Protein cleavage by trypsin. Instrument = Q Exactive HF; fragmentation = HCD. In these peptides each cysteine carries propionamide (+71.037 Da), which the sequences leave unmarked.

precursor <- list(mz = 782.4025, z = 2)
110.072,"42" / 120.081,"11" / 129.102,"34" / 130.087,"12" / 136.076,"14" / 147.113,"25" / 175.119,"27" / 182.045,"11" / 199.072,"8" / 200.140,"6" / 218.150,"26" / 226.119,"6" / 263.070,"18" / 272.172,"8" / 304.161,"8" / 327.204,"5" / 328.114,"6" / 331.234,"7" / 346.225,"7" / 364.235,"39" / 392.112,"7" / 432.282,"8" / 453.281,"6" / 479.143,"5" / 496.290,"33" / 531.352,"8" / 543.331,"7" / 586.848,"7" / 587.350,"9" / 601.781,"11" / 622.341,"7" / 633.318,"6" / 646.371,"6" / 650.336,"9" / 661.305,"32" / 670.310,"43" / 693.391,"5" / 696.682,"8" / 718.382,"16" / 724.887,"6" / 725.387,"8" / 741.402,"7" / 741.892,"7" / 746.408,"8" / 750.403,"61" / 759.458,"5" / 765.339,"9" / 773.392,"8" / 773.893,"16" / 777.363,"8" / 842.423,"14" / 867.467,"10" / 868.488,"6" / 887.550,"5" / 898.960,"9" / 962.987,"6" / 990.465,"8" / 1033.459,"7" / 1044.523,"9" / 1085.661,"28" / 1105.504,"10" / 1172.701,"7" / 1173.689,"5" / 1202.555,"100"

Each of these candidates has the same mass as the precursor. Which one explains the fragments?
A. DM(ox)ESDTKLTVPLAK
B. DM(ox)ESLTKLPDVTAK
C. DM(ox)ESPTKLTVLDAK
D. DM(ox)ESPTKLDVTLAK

DM(ox)ESPTKLDVTLAK, option D. In terms of matched b and y ions, the counts are 11 for A, 10 for B, 13 for C and 17 for D.

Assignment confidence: 0.99
Peak assignments: y1-H2O 129.102 | y1-NH3 130.087 | y1 147.113 | b2-CH4SO 199.072 | y2-H2O 200.140 | y2 218.150 | b2 263.070 | int PTK 327.204 | b3-CH4SO 328.114 | y3 331.234 | b3 392.112 | y4 432.282 | b4 479.143 | y5 531.352 | y10++ 543.331 | y11++ 586.848 | y11++ 13C 587.350 | y6 646.371 | y13++ 724.887 | y13++ 13C 725.387 | precursor-CH4SO++ 750.403 | y7 759.458 | precursor-H2O++ 773.392 | precursor-NH3++ 773.893 | y8 887.550 | b9 1033.459 | y10 1085.661 | y11 1172.701